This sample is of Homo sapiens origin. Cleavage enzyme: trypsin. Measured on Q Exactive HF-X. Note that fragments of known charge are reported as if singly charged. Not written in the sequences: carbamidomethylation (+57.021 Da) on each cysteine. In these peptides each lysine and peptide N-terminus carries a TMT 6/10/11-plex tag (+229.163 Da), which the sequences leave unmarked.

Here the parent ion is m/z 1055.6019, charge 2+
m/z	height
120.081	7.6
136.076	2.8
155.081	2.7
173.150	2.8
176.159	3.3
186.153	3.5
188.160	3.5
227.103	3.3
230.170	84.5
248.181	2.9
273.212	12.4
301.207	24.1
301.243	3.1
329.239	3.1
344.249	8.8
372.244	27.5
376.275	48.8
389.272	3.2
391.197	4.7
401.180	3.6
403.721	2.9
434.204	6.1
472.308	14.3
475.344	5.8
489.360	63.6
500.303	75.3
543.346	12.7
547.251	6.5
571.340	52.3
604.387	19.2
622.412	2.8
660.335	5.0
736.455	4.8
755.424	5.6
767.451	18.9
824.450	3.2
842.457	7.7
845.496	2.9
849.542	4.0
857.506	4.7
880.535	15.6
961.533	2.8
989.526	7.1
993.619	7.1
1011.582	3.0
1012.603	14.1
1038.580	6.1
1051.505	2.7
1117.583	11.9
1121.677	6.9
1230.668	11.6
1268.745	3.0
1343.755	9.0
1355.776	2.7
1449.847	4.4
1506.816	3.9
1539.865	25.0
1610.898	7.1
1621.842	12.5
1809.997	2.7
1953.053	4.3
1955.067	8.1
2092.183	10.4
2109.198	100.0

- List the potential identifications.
  AAQAPSSFQLLYDLK
Confidence: 99%

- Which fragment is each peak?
  y_1 376.275; y_2 489.360; y_3 604.387; y_4 767.451; y_5 880.535; y_6 993.619; y_7 1121.677; y_8 1268.745; y_9 1355.776; y_11 1539.865; y_12 1610.898; y_14 1809.997; b_1 301.207; b_2 372.244; b_3 500.303; b_4 571.340; b_6 755.424; b_7 842.457; b_8 989.526; b_9 1117.583; b_10 1230.668; b_11 1343.755; b_12 1506.816; b_13 1621.842; b_7-18 824.450; a_1 273.212; a_2 344.249; a_3 472.308; a_4 543.346; a_8 961.533; int. PSSFQ 547.251; int. PSSFQL 660.335; immonium F 120.081; immonium Y 136.076; cleaved tag 230.170

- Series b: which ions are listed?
  b1, b2, b3, b4, b6, b7, b8, b9, b10, b11, b12 and b13.

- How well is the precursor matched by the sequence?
  The error is +0.8 ppm, given a calculated m/z of 1055.6011.

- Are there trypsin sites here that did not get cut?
  Missed cleavages: none.

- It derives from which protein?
  C-1-tetrahydrofolate synthase, cytoplasmic (MTHFD1, P11586), residues 805 to 819.